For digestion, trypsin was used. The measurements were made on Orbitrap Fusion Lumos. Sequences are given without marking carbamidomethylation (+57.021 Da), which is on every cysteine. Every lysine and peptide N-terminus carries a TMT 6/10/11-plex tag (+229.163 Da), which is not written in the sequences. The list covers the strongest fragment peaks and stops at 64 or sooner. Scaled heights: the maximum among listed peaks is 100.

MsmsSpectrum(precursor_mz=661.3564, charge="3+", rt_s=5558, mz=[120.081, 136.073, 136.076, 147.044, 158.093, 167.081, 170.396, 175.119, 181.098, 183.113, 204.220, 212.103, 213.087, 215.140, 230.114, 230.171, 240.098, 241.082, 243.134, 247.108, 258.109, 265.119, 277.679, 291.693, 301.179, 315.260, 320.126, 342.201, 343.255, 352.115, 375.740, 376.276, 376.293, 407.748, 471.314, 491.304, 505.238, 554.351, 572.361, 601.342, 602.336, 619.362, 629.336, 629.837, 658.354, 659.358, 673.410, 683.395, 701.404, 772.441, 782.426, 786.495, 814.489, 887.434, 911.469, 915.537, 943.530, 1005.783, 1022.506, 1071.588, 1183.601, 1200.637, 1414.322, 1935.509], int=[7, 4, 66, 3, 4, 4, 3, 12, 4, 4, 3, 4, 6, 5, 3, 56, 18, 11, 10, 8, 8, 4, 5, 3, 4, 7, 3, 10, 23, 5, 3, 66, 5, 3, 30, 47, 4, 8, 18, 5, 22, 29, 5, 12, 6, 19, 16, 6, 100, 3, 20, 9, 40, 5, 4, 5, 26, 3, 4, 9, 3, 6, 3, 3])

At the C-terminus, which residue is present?
It is lysine (K).

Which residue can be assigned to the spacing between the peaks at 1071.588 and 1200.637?
The residue matching the gap of 129.049 is glutamate (E), residue mass 129.043.

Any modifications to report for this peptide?
No modifications to list.

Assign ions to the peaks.
136.076 Imm-Y; 212.103 internal QT-H2O; 215.140 internal EL-CO; 230.114 internal QT; 230.171 cleaved tag; 240.098 internal EQ-H2O; 243.134 internal EL; 258.109 internal EQ; 301.179 y3-H2O^2+; 315.260 a1; 343.255 b1; 376.276 y1; 471.314 b2; 491.304 y2; 554.351 b3-H2O; 572.361 b3; 602.336 y3-NH3; 619.362 y3; 673.410 a4; 683.395 b4-H2O; 701.404 b4; 782.426 y4; 786.495 a5; 814.489 b5; 911.469 y5; 915.537 a6; 943.530 b6; 1022.506 y6-NH3; 1071.588 b7; 1183.601 b8-NH3; 1200.637 b8

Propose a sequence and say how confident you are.
LQTELEQEYQDK (almost certain, 99%)

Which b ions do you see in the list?
b1, b2, b3, b4, b5, b6, b7 and b8.

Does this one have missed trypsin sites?
No missed sites.